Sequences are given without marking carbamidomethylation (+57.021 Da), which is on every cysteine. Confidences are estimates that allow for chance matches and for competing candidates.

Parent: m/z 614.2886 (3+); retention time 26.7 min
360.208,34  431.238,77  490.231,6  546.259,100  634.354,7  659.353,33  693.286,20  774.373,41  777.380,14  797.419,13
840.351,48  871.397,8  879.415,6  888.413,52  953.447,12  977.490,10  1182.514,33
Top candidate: KMCCLFINDLDAGAGR
Probability: 90%
Mods: only the fixed ones | Error: +0.5 ppm | Matched intensity: 83% | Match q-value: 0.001 | Neutral mass: 1839.844 Da | Peptide ends: one end was not made by the enzyme
Labelled peaks:
431.238,y(5)
546.259,y(6)
659.353,y(7)
774.373,y(8)
888.413,y(9)
693.286,b(5)
840.351,b(6)
953.447,b(7)
1182.514,b(9)
871.397,y(9)-NH3
490.231,internal FIND

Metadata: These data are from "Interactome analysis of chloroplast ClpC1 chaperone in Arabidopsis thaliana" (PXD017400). The sample was prepared from Arabidopsis thaliana. Conditions of this sample: material: rosette leaf, StrepTactin affinity eluate. Digested with trypsin. The peptides were measured on Q Exactive.